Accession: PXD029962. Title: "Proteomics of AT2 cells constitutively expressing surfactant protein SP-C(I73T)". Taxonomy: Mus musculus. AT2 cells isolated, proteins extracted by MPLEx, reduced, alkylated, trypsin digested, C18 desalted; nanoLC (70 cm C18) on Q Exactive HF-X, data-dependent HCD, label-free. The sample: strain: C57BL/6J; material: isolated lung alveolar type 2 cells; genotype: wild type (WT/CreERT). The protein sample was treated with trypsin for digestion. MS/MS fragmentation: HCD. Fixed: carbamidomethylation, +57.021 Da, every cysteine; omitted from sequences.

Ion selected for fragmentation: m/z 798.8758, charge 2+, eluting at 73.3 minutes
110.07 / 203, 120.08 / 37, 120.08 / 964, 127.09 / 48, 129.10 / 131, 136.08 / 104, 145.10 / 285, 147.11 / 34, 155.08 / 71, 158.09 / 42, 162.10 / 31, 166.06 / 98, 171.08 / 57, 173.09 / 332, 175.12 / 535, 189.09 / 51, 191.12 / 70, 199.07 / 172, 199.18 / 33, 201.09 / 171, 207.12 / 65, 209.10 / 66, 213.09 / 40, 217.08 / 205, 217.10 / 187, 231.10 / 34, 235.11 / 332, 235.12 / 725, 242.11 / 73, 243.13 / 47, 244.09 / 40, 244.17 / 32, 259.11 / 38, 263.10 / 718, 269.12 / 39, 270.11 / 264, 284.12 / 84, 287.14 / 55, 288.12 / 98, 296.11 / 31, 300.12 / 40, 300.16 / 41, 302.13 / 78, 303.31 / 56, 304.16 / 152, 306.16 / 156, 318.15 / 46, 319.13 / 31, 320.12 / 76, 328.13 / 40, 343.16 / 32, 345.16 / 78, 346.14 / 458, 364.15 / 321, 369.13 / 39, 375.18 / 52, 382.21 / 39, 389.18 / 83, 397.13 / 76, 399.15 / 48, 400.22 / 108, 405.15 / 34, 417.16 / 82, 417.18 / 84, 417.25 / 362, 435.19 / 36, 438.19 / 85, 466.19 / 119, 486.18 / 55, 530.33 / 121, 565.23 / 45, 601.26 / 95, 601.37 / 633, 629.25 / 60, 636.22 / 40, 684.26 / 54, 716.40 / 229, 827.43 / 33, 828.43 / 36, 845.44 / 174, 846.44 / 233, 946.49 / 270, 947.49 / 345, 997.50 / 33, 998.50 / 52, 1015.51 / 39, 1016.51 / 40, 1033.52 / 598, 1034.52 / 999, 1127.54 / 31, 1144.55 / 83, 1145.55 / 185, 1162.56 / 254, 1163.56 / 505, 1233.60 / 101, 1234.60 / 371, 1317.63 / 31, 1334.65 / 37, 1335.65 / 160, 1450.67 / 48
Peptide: FDTAESTEDAILER
ID confidence: very strong
Alternatives: none
Mods: none
Monoisotopic mass: 1595.7315 Da
Error: +3.5 ppm
Explained intensity: 57%
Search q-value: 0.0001
Source protein: Coiled-coil domain containing 170 (Ccdc170, D3YXL0)
Order taken from the database: F1-D2
Ion assignments: 120.08 immonium F; 263.10 b(2); 601.37 y(5); 1033.52 y(9); 175.12 y(1); 346.14 b(3)-H2O; 417.25 y(3); 235.11 a(2); 173.09 internal-TA; 364.15 b(3); 145.10 internal-TA-CO; 946.49 y(8); 270.11 internal-DTA-H2O; 1162.56 y(10); 716.40 y(6); 217.08 internal-DT; 845.44 y(7); 199.07 internal-DT-H2O; 201.09 internal-AE; 304.16 y(2); 530.33 y(4); 400.22 y(3)-NH3; 1233.60 y(11); 288.12 internal-DTA; 417.18 b(4)-H2O; 284.12 internal-TAE-H2O; 1144.55 y(10)-H2O; 417.16 internal-DTAE; 302.13 internal-TAE; 155.08 internal-TA-H2O; 171.08 internal-ST-H2O; 287.14 y(2)-NH3; 189.09 internal-ST; 243.13 internal-LE; 158.09 y(1)-NH3; 300.16 internal-DAI; 213.09 internal-TE-H2O; 1016.51 y(9)-H2O iso1; 1015.51 y(9)-H2O; 1334.65 y(12); 435.19 b(4); 231.10 internal-TE; 827.43 y(7)-H2O